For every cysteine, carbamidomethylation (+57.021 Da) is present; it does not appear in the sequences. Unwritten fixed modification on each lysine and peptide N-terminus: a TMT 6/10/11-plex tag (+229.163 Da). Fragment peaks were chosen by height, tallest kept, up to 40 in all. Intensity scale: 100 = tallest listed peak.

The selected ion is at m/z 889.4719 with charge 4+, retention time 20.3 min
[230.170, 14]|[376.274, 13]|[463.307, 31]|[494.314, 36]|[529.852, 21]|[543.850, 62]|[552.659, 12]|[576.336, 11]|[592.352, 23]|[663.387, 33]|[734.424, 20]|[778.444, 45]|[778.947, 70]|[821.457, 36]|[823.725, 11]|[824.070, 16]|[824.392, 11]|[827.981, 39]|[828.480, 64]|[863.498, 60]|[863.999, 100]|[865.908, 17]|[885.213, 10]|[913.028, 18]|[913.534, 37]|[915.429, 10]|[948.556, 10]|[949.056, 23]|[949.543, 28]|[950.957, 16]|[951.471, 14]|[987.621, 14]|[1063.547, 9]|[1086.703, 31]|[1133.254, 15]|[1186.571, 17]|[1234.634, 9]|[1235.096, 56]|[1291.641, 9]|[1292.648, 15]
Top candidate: no confident match

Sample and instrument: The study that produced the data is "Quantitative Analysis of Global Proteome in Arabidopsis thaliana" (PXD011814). Biological source: Arabidopsis thaliana. Proteins were cut into peptides with trypsin. Fragmentation by HCD; spectra measured on Q Exactive.